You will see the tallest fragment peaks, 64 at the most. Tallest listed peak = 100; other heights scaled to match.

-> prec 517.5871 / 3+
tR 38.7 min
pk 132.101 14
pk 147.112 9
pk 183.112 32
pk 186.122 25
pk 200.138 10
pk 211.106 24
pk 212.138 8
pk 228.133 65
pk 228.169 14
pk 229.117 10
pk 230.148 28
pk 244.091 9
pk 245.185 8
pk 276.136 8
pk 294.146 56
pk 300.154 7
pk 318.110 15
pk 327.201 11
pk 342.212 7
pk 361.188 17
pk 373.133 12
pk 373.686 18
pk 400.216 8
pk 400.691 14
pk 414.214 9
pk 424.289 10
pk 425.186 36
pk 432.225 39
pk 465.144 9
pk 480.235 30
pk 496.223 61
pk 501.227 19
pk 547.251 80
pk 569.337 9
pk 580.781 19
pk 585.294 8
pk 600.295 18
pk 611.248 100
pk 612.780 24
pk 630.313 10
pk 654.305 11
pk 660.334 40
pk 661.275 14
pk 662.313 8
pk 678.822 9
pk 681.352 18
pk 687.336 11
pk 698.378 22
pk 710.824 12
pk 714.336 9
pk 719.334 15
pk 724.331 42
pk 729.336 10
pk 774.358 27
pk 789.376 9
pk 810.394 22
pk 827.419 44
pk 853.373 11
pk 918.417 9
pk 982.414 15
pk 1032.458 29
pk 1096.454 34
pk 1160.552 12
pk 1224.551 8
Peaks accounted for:
ion	m/z
y1 +K	147.112
y2 +M[Oxidation]	294.146
y3 +M	425.186
y4 +A	496.223
y5 +D	611.248
y6 +L	724.331
y7 +E	853.373
y8 +E	982.414
y9 +N	1096.454
y10 +K	1224.551
y10²⁺	612.780
y11²⁺ +V	662.313
y12²⁺ +N	719.334
b2 +LN	228.133
b3 +V	327.201
b5 +KN	569.337
b6 +E	698.378
b7 +E	827.419
b7²⁺	414.214
y2-CH4SO	230.148
y2-H2O	276.136
y3-CH4SO	361.188
y4-CH4SO	432.225
y5-CH4SO	547.251
y6-CH4SO	660.334
y7-CH4SO	789.376
y8-CH4SO	918.417
y9-CH4SO	1032.458
y10-CH4SO	1160.552
y10-CH4SO²⁺	580.781
y11-CH4SO²⁺	630.313
y12-CH4SO²⁺	687.336
y12-NH3²⁺	710.824
b2-NH3	211.106
b6-NH3	681.352
b7-NH3	810.394
a2	200.138
int VK	228.169
int LD	229.117
int NE	244.091
int LDA	300.154
int DAM	318.110
int NVK	342.212
int NEE	373.133
int DAMM[Oxidation]	465.144
int KNEE	501.227
Interpretation: LNVKNEELDAMM[Oxidation]K - 99%
Modified residues: oxidation on M12; Elemental formula: C64H111N17O23S2; Theoretical neutral mass: 1549.7480 Da; Explained intensity: 80%; Stretches of unproven order: none

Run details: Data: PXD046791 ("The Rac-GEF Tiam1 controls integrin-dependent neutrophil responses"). Species sampled: Mus musculus. The study asks how the Rac-GEF Tiam1 controls neutrophil adhesion, migration and effector responses. Proteins binding nucleotide-free GST-Rac1-G15A were pulled down from fMLP-stimulated wild type and Tiam1 knockout mouse neutrophils and identified by mass spectrometry. Recorded for this sample: material: neutrophils; treatment: fMLP; bait GST-Rac1-G15A; extract: GST-Rac1-G15A pull-down, high-pH reversed-phase fractions. The enzyme used for digestion was trypsin. Note that the data were acquired on Orbitrap Fusion Lumos with HCD fragmentation.